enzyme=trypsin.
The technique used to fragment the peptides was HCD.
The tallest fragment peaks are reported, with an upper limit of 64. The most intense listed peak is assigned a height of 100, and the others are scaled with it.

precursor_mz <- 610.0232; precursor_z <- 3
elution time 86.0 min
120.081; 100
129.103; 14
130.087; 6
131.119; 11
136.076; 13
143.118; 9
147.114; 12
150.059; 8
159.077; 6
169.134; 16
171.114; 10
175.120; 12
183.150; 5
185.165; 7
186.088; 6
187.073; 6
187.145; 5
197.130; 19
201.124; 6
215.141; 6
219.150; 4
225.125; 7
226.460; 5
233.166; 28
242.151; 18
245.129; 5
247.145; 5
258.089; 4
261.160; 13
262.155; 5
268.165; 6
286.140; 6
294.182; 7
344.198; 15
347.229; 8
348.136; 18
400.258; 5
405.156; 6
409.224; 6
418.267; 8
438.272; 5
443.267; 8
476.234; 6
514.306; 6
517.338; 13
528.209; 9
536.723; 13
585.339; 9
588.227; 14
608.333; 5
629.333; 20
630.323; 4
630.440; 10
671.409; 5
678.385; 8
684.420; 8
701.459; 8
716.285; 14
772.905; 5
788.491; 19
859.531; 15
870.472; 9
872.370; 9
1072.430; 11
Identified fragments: Imm-F 120.081; int(PVFVAD) 629.333; y8 788.491; b2 242.151; y9 859.531; int(PVF) 344.198; y1-H2O 129.103; y5 517.338; y1 147.114; b5 585.339; b8 870.472; y7 701.459; y4 418.267; int(PVFV) 443.267; y3 347.229; b6 684.420; b2-NH3 225.125; y1-NH3 130.087; int(VAD) 286.140; int(PVFVA) 514.306; y4-NH3²⁺ 201.124; y4-H2O 400.258; b4 438.272
Suggested sequence: IQPVFVADVASAIVASLK
Reliability: 99%
Modified residues: none
Molecular formula: C85H142N20O24
Monoisotopic mass: 1827.0506 Da
Matched intensity: 47%